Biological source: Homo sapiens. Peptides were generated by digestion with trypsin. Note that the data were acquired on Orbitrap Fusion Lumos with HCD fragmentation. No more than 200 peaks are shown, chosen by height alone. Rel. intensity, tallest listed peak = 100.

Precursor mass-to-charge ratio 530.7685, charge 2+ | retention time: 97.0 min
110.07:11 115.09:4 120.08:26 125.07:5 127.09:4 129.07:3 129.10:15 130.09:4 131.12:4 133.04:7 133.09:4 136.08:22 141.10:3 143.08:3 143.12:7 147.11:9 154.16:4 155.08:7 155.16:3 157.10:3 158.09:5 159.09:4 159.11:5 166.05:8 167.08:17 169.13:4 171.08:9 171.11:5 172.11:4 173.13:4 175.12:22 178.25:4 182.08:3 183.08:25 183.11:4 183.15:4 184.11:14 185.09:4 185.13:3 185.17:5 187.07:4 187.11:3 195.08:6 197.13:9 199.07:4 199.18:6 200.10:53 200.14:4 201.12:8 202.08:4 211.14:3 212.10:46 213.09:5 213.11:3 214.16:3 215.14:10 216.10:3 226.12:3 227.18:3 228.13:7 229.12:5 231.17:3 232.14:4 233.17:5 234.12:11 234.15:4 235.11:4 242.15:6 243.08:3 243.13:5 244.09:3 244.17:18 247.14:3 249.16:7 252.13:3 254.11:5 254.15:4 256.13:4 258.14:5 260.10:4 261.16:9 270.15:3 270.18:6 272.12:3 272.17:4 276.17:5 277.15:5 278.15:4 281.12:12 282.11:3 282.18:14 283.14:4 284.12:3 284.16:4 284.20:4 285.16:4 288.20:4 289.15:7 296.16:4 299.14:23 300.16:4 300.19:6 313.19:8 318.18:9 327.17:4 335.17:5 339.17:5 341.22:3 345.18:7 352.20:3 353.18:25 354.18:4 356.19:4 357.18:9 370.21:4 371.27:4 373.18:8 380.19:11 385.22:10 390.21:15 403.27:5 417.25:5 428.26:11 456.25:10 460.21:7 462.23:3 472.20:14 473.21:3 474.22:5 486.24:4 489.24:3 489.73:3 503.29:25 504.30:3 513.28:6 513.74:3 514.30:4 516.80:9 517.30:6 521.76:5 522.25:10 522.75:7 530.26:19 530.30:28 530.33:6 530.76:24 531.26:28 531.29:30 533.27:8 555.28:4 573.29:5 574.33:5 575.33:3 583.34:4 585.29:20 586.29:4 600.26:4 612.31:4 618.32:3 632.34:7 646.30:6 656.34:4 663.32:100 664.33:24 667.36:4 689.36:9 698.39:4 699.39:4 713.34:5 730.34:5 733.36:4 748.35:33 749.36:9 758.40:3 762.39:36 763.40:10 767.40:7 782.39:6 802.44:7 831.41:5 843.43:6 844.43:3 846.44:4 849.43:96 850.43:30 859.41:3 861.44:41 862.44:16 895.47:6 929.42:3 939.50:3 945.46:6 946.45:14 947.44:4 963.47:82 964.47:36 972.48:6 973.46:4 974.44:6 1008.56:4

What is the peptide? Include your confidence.
PNSVC(cam)INTR 90%

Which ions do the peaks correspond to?
- 663.32: y(5)
- 849.43: y(7)
- 963.47: y(8)
- 212.10: b(2)
- 964.47: y(8)+i
- 762.39: y(6)
- 850.43: y(7)+i
- 503.29: y(4)
- 664.33: y(5)+i
- 530.76: precursor(2+)
- 299.14: b(3)
- 175.12: y(1)
- 390.21: y(3)
- 946.45: y(8)-17
- 184.11: a(2)
- 281.12: b(3)-18
- 380.19: b(4)-18
- 763.40: y(6)+i
- 522.25: precursor-17(2+)
- 373.18: y(3)-17
- 228.13: int(IN)
- 522.75: precursor-17(2+)+i
- 133.04: C(cam) immonium
- 646.30: y(5)-17
- 195.08: b(2)-17
- 945.46: y(8)-18
- 521.76: precursor-18(2+)
- 159.11: int(SV-28)
- 831.41: y(7)-18
- 276.17: y(2)
- 158.09: y(1)-17
- 947.44: y(8)-17+i
- 202.08: int(NS)
- 200.14: int(IN-28)
- 282.11: b(3)-17
- 187.11: int(SV)
- 504.30: y(4)+i
- 213.11: b(2)+i
- 216.10: int(NT)

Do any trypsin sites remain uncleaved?
Count: 0.